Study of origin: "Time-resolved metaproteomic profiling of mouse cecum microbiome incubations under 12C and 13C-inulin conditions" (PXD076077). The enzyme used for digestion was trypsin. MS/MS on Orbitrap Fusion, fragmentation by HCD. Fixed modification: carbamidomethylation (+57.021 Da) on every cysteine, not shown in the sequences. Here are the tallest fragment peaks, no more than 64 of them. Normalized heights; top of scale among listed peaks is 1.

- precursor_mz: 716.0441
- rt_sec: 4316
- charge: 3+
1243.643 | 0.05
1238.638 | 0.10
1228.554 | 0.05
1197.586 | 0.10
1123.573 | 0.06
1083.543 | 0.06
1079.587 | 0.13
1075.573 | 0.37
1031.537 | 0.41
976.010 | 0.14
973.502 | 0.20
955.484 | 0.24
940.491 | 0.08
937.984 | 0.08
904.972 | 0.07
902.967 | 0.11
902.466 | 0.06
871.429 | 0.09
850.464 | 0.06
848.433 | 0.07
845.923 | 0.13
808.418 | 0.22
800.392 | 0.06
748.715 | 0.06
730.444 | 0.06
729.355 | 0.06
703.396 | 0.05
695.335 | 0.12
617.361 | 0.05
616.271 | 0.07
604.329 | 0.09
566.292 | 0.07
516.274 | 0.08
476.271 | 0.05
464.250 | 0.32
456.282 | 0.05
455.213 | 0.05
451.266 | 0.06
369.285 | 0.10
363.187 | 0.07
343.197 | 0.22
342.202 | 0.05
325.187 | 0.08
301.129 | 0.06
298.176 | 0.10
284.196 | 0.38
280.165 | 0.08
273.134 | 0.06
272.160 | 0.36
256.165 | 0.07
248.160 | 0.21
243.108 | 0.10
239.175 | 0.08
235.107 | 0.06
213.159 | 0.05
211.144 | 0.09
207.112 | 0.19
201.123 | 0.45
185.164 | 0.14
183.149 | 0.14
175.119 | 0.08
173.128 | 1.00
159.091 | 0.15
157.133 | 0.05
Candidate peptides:
  SLAALVESHYPQFVQLDTK (confidence 99%)
Modified residues: none
Error: -0.1 ppm
Bonds covered: 12 of 18
Measured neutral mass: 2145.110 Da
Fragment matches:
  248.160 y2
  363.187 y3
  476.271 y4
  604.329 y5
  703.396 y6
  850.464 y7
  1075.573 y9
  1238.638 y10
  845.923 y14++
  902.466 y15++
  937.984 y16++
  973.502 y17++
  201.123 b2
  272.160 b3
  343.197 b4
  456.282 b5
  325.187 b4-H2O
  173.128 a2
  185.164 LV-CO internal
  213.159 LV internal
  256.165 LAA internal
  273.134 HY-CO internal
  284.196 ALV internal
  301.129 HY internal
  342.202 LVE internal
  902.967 y15++ isotope